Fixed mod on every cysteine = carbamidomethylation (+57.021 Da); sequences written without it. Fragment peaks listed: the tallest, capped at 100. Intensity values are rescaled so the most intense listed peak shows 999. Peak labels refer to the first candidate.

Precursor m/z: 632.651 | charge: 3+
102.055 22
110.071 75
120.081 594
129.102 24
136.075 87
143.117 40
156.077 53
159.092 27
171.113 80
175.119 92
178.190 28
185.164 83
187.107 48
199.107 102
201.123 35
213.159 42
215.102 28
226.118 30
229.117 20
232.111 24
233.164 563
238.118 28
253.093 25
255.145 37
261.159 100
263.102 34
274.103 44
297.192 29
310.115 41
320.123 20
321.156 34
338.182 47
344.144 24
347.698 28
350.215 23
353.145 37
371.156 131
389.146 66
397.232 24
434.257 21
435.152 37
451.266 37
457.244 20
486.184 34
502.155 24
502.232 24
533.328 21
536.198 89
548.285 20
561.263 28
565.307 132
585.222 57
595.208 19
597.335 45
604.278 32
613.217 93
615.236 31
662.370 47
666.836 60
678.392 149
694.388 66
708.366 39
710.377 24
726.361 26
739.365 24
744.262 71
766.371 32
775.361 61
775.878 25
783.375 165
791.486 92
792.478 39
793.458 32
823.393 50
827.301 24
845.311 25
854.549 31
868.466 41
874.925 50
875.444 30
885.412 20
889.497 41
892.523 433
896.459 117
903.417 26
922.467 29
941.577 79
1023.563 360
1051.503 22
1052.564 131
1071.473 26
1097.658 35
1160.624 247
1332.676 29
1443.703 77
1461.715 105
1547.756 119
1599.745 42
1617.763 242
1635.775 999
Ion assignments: 175.119 [y1], 338.182 [y2], 451.266 [y3], 565.307 [y4], 678.392 [y5], 892.523 [y7], 1023.563 [y8], 1160.624 [y9], 1332.676 [y11], 666.836 [y11²⁺], 1461.715 [y12], 1635.775 [y14], 261.159 [b2], 321.156 [y2-NH3], 548.285 [y4-NH3], 1443.703 [y12-H2O], 766.371 [y13-NH3²⁺], 1617.763 [y14-H2O], 233.164 [a2], 201.123 [internal-IS], 253.093 [internal-DH], 274.103 [internal-SEG], 310.115 [internal-GDH], 102.055 [imm E], 110.071 [imm H], 120.081 [imm F], 136.075 [imm Y]
Possible peptides: {"FISSEGDHMTLLNIYR": "very high"}
Calculated monoisotopic mass: 1894.9247 Da; Backbone bonds with an ion: 11 of 15; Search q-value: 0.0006; Observed mass: 1894.931 Da; Order not shown by the fragments: F1-I2, G6-D7, T10-L11

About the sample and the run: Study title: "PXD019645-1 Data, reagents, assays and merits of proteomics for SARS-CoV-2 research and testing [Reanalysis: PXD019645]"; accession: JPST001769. Protein cleavage by trypsin. Instrument: Orbitrap Fusion Lumos.